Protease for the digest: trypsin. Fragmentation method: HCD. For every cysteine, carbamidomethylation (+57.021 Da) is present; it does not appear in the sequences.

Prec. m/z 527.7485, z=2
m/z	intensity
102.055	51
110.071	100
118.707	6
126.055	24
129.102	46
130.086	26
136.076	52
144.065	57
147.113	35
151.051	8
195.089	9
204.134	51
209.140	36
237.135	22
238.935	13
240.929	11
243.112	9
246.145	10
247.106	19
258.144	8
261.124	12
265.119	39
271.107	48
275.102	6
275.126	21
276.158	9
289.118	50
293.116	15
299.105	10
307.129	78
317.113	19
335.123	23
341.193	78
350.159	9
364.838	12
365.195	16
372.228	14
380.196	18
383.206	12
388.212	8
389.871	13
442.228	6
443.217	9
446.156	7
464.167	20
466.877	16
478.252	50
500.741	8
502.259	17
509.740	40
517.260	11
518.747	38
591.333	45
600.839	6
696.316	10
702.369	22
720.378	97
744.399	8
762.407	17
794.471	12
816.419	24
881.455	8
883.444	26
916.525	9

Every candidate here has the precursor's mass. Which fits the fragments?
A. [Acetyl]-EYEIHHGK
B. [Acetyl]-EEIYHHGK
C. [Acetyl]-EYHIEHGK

Answer: A

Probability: 99%
Assignments: imm(E) (102.055), imm(H) (110.071), y1-H2O (129.102), y1-NH3 (130.086), imm(Y) (136.076), a1 (144.065), y1 (147.113), int(HG) (195.089), y2 (204.134), int(YE-CO) (265.119), int(YE-H2O) (275.102), int(HH) (275.126), int(YE) (293.116), a2 (307.129), b2-H2O (317.113), b2 (335.123), y3 (341.193), int(EIH) (380.196), int(IHH) (388.212), y7++ (442.228), b3-H2O (446.156), b3 (464.167), y4 (478.252), p-H2O++ (518.747), y5 (591.333), y6-H2O (702.369), y6 (720.378), y7 (883.444)